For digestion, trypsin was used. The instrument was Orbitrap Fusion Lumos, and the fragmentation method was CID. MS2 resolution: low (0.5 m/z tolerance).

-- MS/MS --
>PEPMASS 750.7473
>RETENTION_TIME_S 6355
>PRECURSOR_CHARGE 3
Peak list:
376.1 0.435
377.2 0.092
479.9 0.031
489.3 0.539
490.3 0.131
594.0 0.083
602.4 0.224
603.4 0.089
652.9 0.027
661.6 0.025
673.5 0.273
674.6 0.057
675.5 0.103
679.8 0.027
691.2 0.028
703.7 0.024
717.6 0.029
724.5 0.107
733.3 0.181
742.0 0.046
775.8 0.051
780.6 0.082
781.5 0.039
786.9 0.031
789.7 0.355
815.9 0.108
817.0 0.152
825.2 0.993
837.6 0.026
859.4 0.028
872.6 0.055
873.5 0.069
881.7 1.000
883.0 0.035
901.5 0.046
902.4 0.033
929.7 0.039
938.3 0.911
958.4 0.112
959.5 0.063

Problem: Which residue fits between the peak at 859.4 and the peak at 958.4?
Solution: The gap amounts to 99.0; the matching residue is valine (V) at residue mass 99.1.

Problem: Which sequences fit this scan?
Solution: [TMT6plex]-WNSQNVGNGYDIALIK[TMT6plex] (confidence 0.99)

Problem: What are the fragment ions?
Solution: 376.1 -> y1 | 489.3 -> y2 | 602.4 -> y3 | 673.5 -> y4 | 901.5 -> y6 | 859.4 -> b5 | 958.4 -> b6 | 594.0 -> b9^2+ | 675.5 -> b10^2+ | 733.3 -> b11^2+ | 789.7 -> b12^2+ | 825.2 -> b13^2+ | 881.7 -> b14^2+ | 938.3 -> b15^2+ | 780.6 -> b12-H2O^2+ | 815.9 -> b13-H2O^2+ | 377.2 -> y1 isotope | 490.3 -> y2 isotope | 603.4 -> y3 isotope | 674.6 -> y4 isotope | 902.4 -> y6 isotope | 959.5 -> b6 isotope

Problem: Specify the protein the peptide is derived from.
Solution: Chymotrypsin-like elastase family member 2A (Cela2a, P05208), residues 113 to 128.

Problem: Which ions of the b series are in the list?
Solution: b5, b6, b9, b10, b11, b12, b13, b14 and b15.

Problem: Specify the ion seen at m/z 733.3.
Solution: The ion b11^2+ accounts for m/z 733.3: the first 11 residues (WNSQNVGNGYD), charge 2+.